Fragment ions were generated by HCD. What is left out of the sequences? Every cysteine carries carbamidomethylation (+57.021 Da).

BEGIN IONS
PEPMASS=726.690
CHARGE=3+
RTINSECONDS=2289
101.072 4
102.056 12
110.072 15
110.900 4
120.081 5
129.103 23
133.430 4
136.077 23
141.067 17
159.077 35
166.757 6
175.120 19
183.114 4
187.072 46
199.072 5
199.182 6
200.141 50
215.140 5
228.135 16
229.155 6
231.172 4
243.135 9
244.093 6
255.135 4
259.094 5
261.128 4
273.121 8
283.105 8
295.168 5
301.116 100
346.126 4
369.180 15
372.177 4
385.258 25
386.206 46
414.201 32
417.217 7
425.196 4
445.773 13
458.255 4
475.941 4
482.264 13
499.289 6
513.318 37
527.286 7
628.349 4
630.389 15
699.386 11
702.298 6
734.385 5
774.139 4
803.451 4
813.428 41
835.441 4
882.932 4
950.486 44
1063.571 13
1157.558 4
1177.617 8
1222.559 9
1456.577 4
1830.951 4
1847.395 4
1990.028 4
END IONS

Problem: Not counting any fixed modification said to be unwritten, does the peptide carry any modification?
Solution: Modifications to report: none.

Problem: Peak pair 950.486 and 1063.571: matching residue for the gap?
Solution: The two peaks differ by 113.085; this matches leucine or isoleucine (L/I), residue mass 113.084.

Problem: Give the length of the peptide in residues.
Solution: 19 amino acid residues.

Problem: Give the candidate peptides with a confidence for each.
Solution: GENILEESENLHNADQPLR, 0.99

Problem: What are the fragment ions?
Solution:
- 101.072: imm(Q)
- 102.056: imm(E)
- 110.072: imm(H)
- 159.077: a2
- 175.120: y1
- 187.072: b2
- 200.141: NI-CO internal
- 215.140: LE-CO internal
- 228.135: NI internal
- 243.135: LE internal
- 244.093: EN internal
- 259.094: EE internal
- 273.121: a3
- 283.105: b3-H2O
- 301.116: b3
- 346.126: EES internal
- 372.177: LEE internal
- 385.258: y3
- 386.206: a4
- 414.201: b4
- 499.289: a5
- 513.318: y4
- 527.286: b5
- 628.349: y5
- 699.386: y6
- 813.428: y7
- 882.932: y15++
- 950.486: y8
- 1063.571: y9
- 1177.617: y10